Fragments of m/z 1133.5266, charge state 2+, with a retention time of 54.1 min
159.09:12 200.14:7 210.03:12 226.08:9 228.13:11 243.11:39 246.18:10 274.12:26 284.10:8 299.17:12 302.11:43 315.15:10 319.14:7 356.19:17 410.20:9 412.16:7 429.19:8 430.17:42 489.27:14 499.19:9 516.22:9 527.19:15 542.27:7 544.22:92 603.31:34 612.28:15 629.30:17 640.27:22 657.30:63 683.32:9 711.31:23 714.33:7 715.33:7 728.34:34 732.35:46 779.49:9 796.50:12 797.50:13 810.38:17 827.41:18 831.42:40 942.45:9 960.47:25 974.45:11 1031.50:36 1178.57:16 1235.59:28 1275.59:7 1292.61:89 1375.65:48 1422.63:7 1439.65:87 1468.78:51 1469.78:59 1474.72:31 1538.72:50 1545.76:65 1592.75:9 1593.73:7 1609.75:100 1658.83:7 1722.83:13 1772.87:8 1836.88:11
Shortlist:
1. DWQNIAVM[Oxidation]GGFAEVENNEVK, 0.99
Formula: C98H148N26O34S
Error: +0.6 ppm
Share of listed intensity explained: 85%
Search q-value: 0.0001
Protein: ATP synthase epsilon chain (atpC, P26533)
Taxon: Synechocystis sp.
Residues whose order the peaks leave open: D1-W2, N17-E18, V19-K20
Peak assignments: {"imm W": 159.09, "int. NI-CO": 200.14, "int. NI": 228.13, "int. QN": 243.11, "y2": 246.18, "a2": 274.12, "b2-H2O": 284.10, "int. NIA": 299.17, "b2": 302.11, "int. WQ": 315.15, "int. QNI": 356.19, "b3-H2O": 412.16, "int. WQN": 429.19, "b3": 430.17, "y4": 489.27, "a4": 516.22, "b4-NH3": 527.19, "int. WQNI": 542.27, "b4": 544.22, "y5": 603.31, "a5": 629.30, "b5-NH3": 640.27, "b5": 657.30, "b6-NH3": 711.31, "y6-NH3": 715.33, "b6": 728.34, "y6": 732.35, "b7-NH3": 810.38, "b7": 827.41, "y7": 831.42, "y8-H2O": 942.45, "y8": 960.47, "b8": 974.45, "y9": 1031.50, "y10": 1178.57, "y11": 1235.59, "y12-NH3": 1275.59, "y12": 1292.61, "y13-CH4SO": 1375.65, "y13-NH3": 1422.63, "y13": 1439.65, "y14-CH4SO": 1474.72, "y14": 1538.72, "y15-CH4SO": 1545.76, "y15": 1609.75, "y16-CH4SO": 1658.83, "y16": 1722.83, "y17-CH4SO": 1772.87, "y17": 1836.88}

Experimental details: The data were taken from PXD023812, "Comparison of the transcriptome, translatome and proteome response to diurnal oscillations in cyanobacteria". Sample organism: Synechocystis sp. PCC 6803 substr. GT-I. The study asks why oscillating transcription under day-night cycles does not translate into oscillating protein levels in cyanobacteria. Synechocystis sp. PCC 6803 was grown in a turbidostat photobioreactor under an artificial sinusoidal day-night light regime and sampled at five diurnal time points in duplicate. The runs are the shotgun proteomics layer of a transcriptome, translatome and proteome comparison. Conditions of this sample: strain: PCC 6803 substrain GT-I; material: cells; medium: BG-11; setting: turbidostat photobioreactor, artificial day-night light regime, 7% CO2. Proteins were cut into peptides with trypsin. Peptides were fragmented with HCD and the spectra were recorded on Q Exactive HF.